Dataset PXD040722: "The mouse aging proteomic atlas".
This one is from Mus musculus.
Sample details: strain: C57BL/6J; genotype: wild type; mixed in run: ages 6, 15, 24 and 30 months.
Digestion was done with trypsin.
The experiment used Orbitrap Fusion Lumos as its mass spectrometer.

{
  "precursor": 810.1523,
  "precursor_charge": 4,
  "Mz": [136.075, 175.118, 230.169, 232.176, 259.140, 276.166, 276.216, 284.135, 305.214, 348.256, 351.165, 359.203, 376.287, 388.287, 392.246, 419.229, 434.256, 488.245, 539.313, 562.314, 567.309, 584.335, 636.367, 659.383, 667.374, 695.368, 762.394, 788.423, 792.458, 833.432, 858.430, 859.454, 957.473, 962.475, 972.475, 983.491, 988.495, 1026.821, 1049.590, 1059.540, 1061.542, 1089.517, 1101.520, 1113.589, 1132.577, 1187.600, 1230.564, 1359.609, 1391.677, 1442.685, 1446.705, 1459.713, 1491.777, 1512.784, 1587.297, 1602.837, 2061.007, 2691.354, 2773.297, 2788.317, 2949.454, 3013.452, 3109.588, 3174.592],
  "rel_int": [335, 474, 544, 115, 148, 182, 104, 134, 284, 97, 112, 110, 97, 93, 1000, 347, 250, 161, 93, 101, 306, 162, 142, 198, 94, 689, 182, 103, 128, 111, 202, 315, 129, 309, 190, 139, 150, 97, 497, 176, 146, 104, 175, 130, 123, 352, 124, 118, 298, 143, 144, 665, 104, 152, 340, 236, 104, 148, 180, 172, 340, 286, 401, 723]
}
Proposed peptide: (tmtpro)-DFQYNEEEM(ox)K(tmtpro)ADK(tmtpro)EEM(ox)TR
P(correct): 99%
Formula: C119[13C]21H220N28[15N]6O48S2 | Precursor error: +0.4 ppm | Intensity explained: 37% | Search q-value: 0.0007 | Protein: V-type proton ATPase subunit C 1 (Atp6v1c1, Q9Z1G3) | Residues: 250-267 | Protein's organism: Mus musculus
Ions assigned: 136.08: immonium Y | 175.12: y1 | 259.14: y2-17 | 276.17: y2 | 305.21: cleaved tag | 359.20: y3-64 | 392.25: a1 | 488.25: y4-64 | 539.31: a2 | 567.31: b2 | 667.37: a3 | 695.37: b3 | 858.43: b4 | 972.48: b5 | 1049.59: y6-64 | 1101.52: b6 | 1113.59: y6 | 1230.56: b7 | 1359.61: b8 | 2061.01: b12-64